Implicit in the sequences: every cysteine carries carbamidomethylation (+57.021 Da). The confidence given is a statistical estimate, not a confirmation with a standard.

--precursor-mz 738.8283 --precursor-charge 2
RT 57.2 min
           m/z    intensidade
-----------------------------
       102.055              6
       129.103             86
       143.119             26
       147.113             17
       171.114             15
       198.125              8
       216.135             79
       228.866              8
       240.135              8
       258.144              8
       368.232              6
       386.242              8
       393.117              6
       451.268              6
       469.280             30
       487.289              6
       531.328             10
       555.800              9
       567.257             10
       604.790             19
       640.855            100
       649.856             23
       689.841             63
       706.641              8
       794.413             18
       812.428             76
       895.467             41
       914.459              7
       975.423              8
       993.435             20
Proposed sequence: GISKT[Phospho]PS[Phospho]DRVEK
Estimated probability: 90%
Other contenders: GIS[Phospho]KTPS[Phospho]DRVEK, probability 10%
Chemical formula: C55H99N17O26P2
Error: -0.1 ppm
Bonds covered: 6 of 11
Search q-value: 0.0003
Order not shown by the fragments: G1-I2, P6-D8, R9-E11
Identified fragments, assuming the first: Imm-E = 102.055; y1-H2O = 129.103; a2 = 143.119; y1 = 147.113; b2 = 171.114; internal SK-H2O = 198.125; internal SK = 216.135; b3-H2O = 240.135; b3 = 258.144; b4-H2O = 368.232; b4 = 386.242; b5-H3PO4 = 469.280; y4 = 531.328; b5 = 567.257; y10-H3PO4++ = 604.790; precursor-H3PO4++ = 689.841; y7-H3PO4 = 812.428

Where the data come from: Sample organism: Caenorhabditis elegans. Recorded for this sample: material: whole animals, neuronal proteins labelled by TurboID; genotype: pan-neuronal pkc-1(A160E) gain of function; pan-neuronal TurboID; time: young adult; extract: streptavidin-enriched proteins, phosphopeptides. Digestion enzyme: trypsin. Recorded with HCD fragmentation (instrument: Q Exactive HF).